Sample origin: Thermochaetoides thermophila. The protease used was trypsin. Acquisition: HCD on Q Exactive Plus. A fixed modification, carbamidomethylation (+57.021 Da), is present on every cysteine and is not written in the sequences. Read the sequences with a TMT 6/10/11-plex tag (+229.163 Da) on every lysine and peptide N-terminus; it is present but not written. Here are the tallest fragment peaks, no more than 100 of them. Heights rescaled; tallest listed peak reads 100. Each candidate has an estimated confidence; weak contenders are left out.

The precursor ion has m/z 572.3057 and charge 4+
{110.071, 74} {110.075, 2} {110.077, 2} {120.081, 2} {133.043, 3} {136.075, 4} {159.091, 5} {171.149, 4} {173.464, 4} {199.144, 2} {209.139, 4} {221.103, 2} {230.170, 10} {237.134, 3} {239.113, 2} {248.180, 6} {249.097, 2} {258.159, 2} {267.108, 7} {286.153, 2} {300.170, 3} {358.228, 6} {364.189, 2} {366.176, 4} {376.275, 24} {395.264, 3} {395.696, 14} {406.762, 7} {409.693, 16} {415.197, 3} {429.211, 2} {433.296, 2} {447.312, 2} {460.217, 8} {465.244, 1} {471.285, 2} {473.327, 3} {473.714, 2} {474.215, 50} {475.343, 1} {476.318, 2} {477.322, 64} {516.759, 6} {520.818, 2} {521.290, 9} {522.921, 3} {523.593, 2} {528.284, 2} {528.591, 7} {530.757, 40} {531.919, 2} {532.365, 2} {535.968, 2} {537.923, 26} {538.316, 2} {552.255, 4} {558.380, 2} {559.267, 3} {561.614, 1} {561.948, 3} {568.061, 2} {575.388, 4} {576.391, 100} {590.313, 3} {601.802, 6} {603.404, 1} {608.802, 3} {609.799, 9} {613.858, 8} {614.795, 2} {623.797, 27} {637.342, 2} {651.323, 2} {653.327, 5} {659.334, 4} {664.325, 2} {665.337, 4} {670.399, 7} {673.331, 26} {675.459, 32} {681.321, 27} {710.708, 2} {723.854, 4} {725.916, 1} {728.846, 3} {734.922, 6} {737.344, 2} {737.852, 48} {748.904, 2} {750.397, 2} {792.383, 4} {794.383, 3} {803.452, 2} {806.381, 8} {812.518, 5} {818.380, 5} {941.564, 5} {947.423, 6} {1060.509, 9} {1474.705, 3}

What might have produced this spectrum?
QYCHEIWVEHVVTK
Match probability: 99%

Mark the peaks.
576.391 [y3]; 110.071 [immonium H]; 477.322 [y2]; 474.215 [b5^2+]; 737.852 [b9^2+]; 530.757 [b6^2+]; 675.459 [y4]; 681.321 [b3]; 623.797 [b7^2+]; 537.923 [b10^3+]; 673.331 [b8^2+]; 376.275 [y1]; 409.693 [b4^2+]; 230.170 [whole tag]; 521.290 [b2]; 1060.509 [b6]; 613.858 [y8^2+]; 806.381 [b10^2+]; 670.399 [y9^2+]; 406.762 [y5^2+]; 267.108 [int. HE]; 947.423 [b5]; 358.228 [b1]; 734.922 [y10^2+]; 941.564 [y6]; 812.518 [y5]; 818.380 [b4]; 159.091 [immonium W]; 653.327 [a3]; 366.176 [int. VEH]; 552.255 [int. WVEH]; 209.139 [int. HV-CO]; 136.075 [immonium Y]; 171.149 [int. VV-CO]; 237.134 [int. HV]; 133.043 [immonium C(cam)]; 415.197 [int. WVE]; 728.846 [b9-H2O^2+]; 300.170 [int. IW]; 1474.705 [b9]; 803.452 [y11^2+]; 249.097 [int. HE-H2O]; 558.380 [y3-H2O]; 286.153 [int. WV]; 429.211 [int. EIW]; 239.113 [int. HE-CO]; 614.795 [b7-H2O^2+]; 258.159 [int. WV-CO]; 520.818 [y7^2+]; 528.284 [int. EIWV]; 471.285 [y6^2+]; 535.968 [y11^3+]; 199.144 [int. VV]; 664.325 [b8-H2O^2+]; 725.916 [y10-H2O^2+]; 465.244 [int. VEHV]